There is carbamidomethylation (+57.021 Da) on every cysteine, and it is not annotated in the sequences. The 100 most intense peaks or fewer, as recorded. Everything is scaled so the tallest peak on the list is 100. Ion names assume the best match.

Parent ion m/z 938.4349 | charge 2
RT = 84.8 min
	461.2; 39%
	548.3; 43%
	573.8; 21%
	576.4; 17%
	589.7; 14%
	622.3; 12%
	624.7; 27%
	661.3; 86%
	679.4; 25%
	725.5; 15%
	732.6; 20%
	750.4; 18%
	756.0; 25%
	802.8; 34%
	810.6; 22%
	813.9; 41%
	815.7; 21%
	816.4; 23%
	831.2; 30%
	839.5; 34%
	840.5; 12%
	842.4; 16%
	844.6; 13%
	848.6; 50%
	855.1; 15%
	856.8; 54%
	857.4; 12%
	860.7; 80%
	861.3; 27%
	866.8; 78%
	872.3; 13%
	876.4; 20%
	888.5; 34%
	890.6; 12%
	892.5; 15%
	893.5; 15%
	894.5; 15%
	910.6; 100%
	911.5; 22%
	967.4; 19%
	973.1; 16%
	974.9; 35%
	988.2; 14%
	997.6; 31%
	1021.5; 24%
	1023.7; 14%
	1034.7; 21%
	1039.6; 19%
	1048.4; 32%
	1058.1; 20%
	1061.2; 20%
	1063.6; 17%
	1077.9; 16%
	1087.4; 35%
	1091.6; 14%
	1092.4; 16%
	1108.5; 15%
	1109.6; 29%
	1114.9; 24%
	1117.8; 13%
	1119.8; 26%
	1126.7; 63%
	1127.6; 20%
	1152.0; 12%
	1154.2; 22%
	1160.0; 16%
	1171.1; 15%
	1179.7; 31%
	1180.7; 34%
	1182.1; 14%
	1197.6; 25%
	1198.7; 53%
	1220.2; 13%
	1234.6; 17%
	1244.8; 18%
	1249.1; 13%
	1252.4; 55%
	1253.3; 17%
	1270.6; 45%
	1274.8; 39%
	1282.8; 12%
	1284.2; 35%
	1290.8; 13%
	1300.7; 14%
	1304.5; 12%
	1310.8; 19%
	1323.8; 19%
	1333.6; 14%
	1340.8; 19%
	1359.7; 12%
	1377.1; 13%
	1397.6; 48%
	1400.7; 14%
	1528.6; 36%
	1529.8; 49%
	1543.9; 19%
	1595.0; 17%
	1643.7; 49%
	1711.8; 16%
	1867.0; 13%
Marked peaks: y4 = 461.2 | y6 = 725.5 | y7 = 839.5 | y8 = 910.6 | y9 = 1039.6 | y10 = 1126.7 | y11 = 1197.6 | y12 = 1310.8 | b6 = 679.4 | b7 = 750.4 | b12 = 1252.4 | b14 = 1528.6 | y8-H2O = 892.5 | y8-NH3 = 893.5 | y9-H2O = 1021.5 | b5-H2O = 548.3 | b6-H2O = 661.3 | b12-H2O = 1234.6 | b13-H2O = 1397.6 | b16-H2O = 1711.8 | y7 iso1 = 840.5 | y8 iso1 = 911.5 | y10 iso1 = 1127.6 | b12 iso1 = 1253.3
Possible peptides:
- [Formyl]-EYSGTIASEANTYLNSK (more likely than not, 70%)
- EYS[Formyl]GTIASEANTYLNSK (less likely, 10%)
- none of these (less likely, 20%)
The site of the modification is ambiguous.

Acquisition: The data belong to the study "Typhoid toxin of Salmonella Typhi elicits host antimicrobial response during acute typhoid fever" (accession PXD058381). Sample from Homo sapiens. Experimental condition: material: blood plasma, immunodepleted of 14 abundant proteins. The digest was prepared with trypsin. Precursors were fragmented using CID; instrument: LTQ Orbitrap Elite. Low-resolution MS/MS; allow 0.5 m/z on fragment masses.